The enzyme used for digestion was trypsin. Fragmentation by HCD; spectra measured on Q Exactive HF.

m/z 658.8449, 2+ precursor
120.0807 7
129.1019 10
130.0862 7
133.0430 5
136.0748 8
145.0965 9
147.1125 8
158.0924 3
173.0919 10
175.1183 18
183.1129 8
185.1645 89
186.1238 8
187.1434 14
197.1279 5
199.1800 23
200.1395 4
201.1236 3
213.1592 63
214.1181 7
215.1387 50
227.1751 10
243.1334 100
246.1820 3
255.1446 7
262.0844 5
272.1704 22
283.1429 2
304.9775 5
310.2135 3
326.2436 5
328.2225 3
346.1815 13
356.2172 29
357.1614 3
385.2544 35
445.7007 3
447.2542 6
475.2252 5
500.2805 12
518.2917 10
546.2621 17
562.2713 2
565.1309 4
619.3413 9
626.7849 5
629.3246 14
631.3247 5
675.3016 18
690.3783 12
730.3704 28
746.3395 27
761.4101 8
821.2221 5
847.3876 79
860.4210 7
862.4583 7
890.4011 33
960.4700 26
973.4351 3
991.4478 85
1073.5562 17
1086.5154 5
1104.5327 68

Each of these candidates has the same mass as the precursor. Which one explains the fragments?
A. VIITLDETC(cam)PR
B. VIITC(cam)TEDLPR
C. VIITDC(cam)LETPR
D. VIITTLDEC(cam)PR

Final answer: B, VIITC(cam)TEDLPR. In terms of matched b and y ions, the counts are 8 for A, 12 for B, 8 for C and 8 for D.

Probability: 99%
Fragment annotation: 185.1645 = a2, 991.4478 = y8, 1104.5327 = y9, 213.1592 = b2, 215.1387 = internal-IT, 385.2544 = y3, 890.4011 = y7, 730.3704 = y6, 199.1800 = internal-II-CO, 272.1704 = y2, 175.1183 = y1, 629.3246 = y5, 187.1434 = internal-IT-CO, 500.2805 = y4, 227.1751 = internal-II, 255.1446 = y2-NH3, 133.0430 = immonium C(cam), 197.1279 = internal-IT-H2O, 262.0844 = internal-TC(cam), 326.2436 = b3, 1086.5154 = y9-H2O, 158.0924 = y1-NH3, 328.2225 = internal-IIT, 973.4351 = y8-H2O, 310.2135 = internal-IIT-H2O, 445.7007 = y7++